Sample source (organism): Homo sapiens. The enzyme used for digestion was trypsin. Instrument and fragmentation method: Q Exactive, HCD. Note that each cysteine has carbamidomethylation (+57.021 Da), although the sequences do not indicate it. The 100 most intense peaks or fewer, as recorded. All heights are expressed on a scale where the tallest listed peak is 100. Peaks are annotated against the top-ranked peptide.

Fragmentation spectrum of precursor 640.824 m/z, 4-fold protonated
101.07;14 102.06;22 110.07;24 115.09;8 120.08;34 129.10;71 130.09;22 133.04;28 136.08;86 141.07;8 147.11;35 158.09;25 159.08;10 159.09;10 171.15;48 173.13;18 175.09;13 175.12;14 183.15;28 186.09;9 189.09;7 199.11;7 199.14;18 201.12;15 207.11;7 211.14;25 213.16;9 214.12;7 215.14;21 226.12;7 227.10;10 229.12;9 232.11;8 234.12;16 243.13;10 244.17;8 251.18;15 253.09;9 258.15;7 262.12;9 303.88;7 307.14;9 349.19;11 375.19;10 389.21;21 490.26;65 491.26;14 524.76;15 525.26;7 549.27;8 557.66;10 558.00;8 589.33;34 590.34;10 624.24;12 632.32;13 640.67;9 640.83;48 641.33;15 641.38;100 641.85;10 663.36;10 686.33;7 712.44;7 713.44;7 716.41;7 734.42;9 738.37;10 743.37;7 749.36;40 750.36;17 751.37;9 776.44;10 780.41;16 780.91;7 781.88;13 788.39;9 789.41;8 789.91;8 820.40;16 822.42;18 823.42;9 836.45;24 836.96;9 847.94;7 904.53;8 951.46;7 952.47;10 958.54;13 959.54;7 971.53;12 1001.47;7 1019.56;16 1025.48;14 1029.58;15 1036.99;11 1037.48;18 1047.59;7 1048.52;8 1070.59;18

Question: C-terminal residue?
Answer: K, lysine.

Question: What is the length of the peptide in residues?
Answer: Residues: 23.

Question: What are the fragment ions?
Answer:
101.07 → immonium Q
102.06 → a1
110.07 → immonium H
129.10 → y1-H2O
130.09 → y1-NH3
133.04 → immonium C(cam)
136.08 → immonium Y
147.11 → y1
215.14 → a2
243.13 → b2
258.15 → y2-NH3
375.19 → y7++
389.21 → y4
490.26 → y5
491.26 → y5 iso1
589.33 → y6
590.34 → y6 iso1
716.41 → b6-H2O
734.42 → b6
749.36 → y7
750.36 → y7 iso1
780.41 → b14-H2O++
780.91 → b14-H2O++ iso1
789.41 → b14++
789.91 → b14++ iso1
820.40 → y8
958.54 → b8-H2O
959.54 → b8-H2O iso1
1029.58 → b9-H2O
1037.48 → y19-H2O++
1047.59 → b9

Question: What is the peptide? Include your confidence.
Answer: ELLIHQLEAKDTGEYACVTGGQK
Confidence in the match: 0.99

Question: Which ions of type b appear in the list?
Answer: b2, b6, b9 and b14.

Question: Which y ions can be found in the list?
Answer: y1, y4, y5, y6, y7 and y8.

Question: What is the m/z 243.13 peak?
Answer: For m/z 243.13, the assignment is b2: the first 2 residues (EL), charge 1+.

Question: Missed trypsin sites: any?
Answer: Missed after K10; count 1.